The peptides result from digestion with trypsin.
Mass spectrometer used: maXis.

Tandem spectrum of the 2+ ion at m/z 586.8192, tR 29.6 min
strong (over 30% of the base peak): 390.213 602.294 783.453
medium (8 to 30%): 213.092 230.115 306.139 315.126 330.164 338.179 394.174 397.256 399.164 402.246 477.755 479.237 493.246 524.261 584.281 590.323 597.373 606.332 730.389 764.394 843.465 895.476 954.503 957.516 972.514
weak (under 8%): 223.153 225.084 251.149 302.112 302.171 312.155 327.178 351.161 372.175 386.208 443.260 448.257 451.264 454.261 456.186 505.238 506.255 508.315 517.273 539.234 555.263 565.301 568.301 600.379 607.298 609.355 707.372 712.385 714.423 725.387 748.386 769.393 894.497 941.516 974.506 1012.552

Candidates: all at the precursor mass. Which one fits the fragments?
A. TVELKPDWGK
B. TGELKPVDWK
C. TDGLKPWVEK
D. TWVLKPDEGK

Choice A (TVELKPDWGK).

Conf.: 99%
Annotation:
y5 602.294
y3 390.213
y6 730.389
b3 330.164
y8 972.514
int(PDW) 399.164
y8-H2O 954.503
y7 843.465
y5-H2O 584.281
y8-H2O^2 477.755
int(PDWG) 456.186
y4 505.238
b3-H2O 312.155
int(LKPD) 454.261
y6-H2O 712.385
a3 302.171